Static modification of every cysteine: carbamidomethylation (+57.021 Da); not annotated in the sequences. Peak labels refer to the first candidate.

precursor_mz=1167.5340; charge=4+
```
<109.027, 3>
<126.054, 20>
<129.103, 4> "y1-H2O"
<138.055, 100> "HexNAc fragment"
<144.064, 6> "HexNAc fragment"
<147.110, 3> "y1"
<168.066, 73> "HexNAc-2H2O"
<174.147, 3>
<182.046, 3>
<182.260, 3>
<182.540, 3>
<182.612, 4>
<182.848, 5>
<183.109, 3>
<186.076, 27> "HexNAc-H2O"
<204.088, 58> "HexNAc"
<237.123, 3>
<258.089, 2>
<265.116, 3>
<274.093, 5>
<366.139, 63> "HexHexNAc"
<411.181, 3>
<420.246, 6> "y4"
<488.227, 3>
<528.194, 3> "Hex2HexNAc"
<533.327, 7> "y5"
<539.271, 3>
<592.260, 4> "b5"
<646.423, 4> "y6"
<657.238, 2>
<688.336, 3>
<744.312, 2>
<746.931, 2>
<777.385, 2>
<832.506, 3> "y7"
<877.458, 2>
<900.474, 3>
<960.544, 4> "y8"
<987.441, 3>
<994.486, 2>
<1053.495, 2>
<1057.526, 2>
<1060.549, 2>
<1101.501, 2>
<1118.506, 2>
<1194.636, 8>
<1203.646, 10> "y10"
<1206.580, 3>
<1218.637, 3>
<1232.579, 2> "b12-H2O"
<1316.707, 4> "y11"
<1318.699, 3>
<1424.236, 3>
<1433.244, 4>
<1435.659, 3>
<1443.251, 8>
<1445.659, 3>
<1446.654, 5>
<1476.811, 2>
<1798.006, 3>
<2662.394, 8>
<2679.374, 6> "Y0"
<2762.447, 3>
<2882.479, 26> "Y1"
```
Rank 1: MVSHHN[Glycan:HexNAc5Hex6]LTTGATLINEQWLLTTAK
Match confidence: fairly confident
Other candidates: none
PTMs: an N-glycan of composition HexNAc5Hex6 on N6; Elemental formula: C194H316N38O91S; Cleavages seen: 9 of 23; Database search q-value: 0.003; Stretches of unproven order: M1-H5, N6-L13, N15-E16, T21-A23

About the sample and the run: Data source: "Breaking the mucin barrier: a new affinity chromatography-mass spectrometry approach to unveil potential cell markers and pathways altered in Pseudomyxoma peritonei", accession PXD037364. The study covers Homo sapiens and Trypanosoma cruzi cruzi. Proteins were cut into peptides with trypsin. These spectra were measured on TripleTOF 6600.